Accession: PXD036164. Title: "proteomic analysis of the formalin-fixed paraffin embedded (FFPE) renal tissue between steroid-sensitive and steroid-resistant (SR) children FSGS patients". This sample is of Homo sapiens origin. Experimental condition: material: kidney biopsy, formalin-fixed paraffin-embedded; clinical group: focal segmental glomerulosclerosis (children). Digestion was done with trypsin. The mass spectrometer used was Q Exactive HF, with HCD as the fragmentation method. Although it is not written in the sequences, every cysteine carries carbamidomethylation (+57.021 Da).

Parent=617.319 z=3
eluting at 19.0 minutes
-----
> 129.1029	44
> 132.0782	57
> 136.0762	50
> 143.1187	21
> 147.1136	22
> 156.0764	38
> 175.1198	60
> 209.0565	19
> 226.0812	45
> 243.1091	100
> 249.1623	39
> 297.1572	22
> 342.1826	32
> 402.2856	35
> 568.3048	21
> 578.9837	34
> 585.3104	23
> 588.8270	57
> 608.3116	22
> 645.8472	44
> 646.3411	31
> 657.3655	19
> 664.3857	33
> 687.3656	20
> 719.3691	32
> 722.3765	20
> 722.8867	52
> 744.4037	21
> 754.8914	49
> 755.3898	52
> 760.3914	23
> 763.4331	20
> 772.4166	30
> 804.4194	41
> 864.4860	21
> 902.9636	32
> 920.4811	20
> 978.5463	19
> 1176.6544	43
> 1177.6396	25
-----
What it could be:
1. NQVAM[+15.9949]NPTNTVFDAK[+28.0313]R, very likely, 90%
Cleavages seen: 10 of 15 | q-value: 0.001 | Protein match: Heat shock cognate 71 kDa protein (HSPA8, P11142) | Taxon: Homo sapiens | Stretches of unproven order: N1-Q2, P7-T8, T10-V11, F12-D13, A14-K15
Annotation:
| m/z | ion |
|---|---|
| 175.1198 | y1 |
| 226.0812 | b2-NH3 |
| 243.1091 | b2 |
| 342.1826 | b3 |
| 402.2856 | y3 |
| 588.8270 | y10^2 |
| 645.8472 | y11^2 |
| 664.3857 | y5 |
| 687.3656 | y12-CH4SO^2 |
| 719.3691 | y12^2 |
| 722.8867 | y13-CH4SO^2 |
| 754.8914 | y13^2 |
| 755.3898 | y13^2+i |
| 772.4166 | y14-CH4SO^2 |
| 804.4194 | y14^2 |
| 864.4860 | y7 |
| 978.5463 | y8 |
| 1176.6544 | y10 |